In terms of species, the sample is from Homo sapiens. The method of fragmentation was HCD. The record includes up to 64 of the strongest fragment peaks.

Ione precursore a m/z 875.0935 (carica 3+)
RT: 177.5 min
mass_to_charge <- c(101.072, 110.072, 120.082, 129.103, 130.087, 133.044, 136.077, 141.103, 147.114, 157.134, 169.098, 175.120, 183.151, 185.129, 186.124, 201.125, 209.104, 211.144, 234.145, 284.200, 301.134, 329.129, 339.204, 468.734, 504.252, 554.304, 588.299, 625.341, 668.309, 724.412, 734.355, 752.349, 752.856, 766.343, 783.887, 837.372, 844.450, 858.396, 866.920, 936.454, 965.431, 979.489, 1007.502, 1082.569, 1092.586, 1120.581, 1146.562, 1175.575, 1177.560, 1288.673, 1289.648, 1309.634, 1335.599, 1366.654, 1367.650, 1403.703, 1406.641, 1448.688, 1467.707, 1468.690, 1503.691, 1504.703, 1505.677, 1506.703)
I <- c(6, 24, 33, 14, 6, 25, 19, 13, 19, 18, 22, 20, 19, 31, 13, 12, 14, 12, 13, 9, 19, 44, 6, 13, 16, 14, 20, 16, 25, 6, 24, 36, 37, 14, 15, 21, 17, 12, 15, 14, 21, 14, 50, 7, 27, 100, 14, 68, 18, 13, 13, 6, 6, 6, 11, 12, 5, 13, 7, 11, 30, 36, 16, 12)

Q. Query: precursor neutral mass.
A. By the relation M = (m/z − 1.00728) × 3, M is 2622.259 Da.

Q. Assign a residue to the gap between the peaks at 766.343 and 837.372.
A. It works out to 71.029, which fits alanine (A) (residue mass 71.037).

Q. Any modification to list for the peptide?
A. Yes (carbamidomethylation on C12 and carbamidomethylation on C18).

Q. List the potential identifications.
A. LFREEFNALPAC(cam)PIQATC(cam)EAASK (firm, 99%)

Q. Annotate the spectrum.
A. 147.114 [y1], 234.145 [y2], 766.343 [y7], 837.372 [y8], 965.431 [y9], 1175.575 [y11], 588.299 [y11++], 1335.599 [y12], 668.309 [y12++], 1406.641 [y13], 1503.691 [y14], 752.349 [y14++], 936.454 [b7], 468.734 [b7++], 1007.502 [b8], 504.252 [b8++], 1120.581 [b9], 1288.673 [b11], 1448.688 [b12], 129.103 [y1-H2O], 130.087 [y1-NH3], 1092.586 [a9], 141.103 [internal PA-CO], 157.134 [internal AL-CO], 169.098 [internal PA], 183.151 [internal LP-CO], 185.129 [internal AL], 211.144 [internal LP], 329.129 [internal PAC(cam)], 339.204 [internal PIQ], 101.072 [imm Q], 120.082 [imm F], 133.044 [imm C(cam)], 752.856 [y14++ isotope], 1504.703 [y14 isotope]

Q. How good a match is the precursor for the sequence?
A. Error in ppm: +0.6 (calculated m/z 875.0930).

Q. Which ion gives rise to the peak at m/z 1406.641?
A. m/z 1406.641, ion y13, the last 13 residues (ACPIQATCEAASK), charge 1+.